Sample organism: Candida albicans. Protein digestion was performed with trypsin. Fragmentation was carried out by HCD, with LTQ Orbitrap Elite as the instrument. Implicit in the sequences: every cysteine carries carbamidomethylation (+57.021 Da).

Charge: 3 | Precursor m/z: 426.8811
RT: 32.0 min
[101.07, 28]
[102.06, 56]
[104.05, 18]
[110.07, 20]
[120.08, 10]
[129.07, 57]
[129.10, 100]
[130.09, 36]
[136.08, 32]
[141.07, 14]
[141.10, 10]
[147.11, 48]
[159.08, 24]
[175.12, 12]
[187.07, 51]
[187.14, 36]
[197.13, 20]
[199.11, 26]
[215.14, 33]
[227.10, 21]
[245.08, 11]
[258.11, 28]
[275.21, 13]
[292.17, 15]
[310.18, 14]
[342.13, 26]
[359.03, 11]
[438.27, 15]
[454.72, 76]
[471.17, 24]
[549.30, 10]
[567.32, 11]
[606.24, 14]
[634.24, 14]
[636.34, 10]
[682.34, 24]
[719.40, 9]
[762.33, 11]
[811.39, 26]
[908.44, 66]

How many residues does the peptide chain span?
11 residues in total.

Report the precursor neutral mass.
1277.621 Da; that is (m/z − 1.00728) times 3.

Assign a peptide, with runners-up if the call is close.
AGELPEDEYKK
Conf.: confident

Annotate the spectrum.
y1-H2O 129.10, y7 2+ 454.72, y7 908.44, b2 129.07, imm E 102.06, int GE 187.07, y1 147.11, y1-NH3 130.09, imm Y 136.08, a2 101.07, b3 258.11, int PED 342.13, y6 811.39, int PE-CO 199.11, y5 682.34, int PEDE 471.17, int GE-CO 159.08, int PE 227.10, y3 438.27, int YK 292.17, int PEDEY 634.24, y2 275.21, int ED 245.08, y4 567.32, int PEDEYK 762.33, y4-H2O 549.30

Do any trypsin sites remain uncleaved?
It contains 1, located after K10.

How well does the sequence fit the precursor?
m/z calculated: 426.8786. Resulting error: +5.9 ppm.

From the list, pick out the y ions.
y1, y2, y3, y4, y5, y6 and y7.

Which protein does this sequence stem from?
Heat shock protein homolog SSE1 (MSI3, Q96VB9), residues 188 to 198.